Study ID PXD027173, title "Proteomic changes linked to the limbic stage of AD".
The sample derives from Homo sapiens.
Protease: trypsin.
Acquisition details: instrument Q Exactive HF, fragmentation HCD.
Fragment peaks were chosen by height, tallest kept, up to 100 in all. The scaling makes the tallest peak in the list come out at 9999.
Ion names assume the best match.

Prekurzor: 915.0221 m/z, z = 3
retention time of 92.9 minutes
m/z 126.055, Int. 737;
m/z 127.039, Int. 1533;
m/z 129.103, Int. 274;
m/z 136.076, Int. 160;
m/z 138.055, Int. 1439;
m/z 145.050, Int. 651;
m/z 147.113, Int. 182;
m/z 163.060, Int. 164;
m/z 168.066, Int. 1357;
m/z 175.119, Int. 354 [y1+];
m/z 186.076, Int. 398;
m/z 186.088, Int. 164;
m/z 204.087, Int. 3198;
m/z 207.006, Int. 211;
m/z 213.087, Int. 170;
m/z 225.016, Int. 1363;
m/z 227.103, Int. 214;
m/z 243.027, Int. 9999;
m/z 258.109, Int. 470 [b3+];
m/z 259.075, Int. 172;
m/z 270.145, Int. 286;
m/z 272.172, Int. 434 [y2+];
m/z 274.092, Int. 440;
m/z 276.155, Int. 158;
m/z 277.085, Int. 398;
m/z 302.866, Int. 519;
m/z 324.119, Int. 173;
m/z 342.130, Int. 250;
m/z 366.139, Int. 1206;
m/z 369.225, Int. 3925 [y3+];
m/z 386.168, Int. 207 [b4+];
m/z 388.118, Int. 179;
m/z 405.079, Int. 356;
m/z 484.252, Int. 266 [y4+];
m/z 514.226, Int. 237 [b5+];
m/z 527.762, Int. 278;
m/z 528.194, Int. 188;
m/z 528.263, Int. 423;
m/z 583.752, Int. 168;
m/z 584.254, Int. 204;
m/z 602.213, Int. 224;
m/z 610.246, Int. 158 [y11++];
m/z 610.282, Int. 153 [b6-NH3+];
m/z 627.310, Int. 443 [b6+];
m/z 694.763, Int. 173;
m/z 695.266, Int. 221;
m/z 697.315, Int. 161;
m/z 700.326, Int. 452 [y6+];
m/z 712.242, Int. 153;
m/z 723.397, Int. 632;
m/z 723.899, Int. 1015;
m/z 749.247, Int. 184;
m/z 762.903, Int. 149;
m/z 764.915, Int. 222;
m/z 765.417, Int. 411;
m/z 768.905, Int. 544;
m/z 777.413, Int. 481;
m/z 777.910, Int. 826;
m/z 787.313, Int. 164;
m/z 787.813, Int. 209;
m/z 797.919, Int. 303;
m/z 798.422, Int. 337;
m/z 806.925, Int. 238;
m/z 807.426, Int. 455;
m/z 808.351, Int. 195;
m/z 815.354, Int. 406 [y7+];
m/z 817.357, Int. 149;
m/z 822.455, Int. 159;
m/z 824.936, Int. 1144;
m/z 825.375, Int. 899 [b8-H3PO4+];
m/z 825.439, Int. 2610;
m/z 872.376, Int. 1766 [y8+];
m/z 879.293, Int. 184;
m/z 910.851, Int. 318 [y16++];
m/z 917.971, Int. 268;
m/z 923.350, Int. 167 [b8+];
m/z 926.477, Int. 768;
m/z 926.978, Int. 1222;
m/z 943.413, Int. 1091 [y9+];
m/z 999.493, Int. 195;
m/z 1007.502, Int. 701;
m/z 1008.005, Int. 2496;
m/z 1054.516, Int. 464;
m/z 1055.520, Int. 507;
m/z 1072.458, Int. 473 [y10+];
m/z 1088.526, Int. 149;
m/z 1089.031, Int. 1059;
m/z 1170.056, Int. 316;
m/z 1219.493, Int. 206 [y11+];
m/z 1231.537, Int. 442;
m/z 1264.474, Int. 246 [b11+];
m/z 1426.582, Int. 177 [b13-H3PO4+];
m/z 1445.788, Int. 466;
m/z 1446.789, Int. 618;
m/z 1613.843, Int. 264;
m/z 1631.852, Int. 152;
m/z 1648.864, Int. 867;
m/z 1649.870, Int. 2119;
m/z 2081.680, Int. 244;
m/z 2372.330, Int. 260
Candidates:
  AGEQQLS(+79.97)EPEDMEM(+15.99)EAGDTDDPPR, 99%
Mods: phosphorylation on S7 and oxidation on M14
Elemental formula: C105H164N29O51PS2
Calculated monoisotopic mass: 2742.0310 Da
Intensity explained: 20%
Backbone bonds with an ion: 16 of 23
Protein match: Ubiquitin carboxyl-terminal hydrolase 7 (USP7, Q93009)
Location: 12-35
Measured neutral mass: 2742.044 Da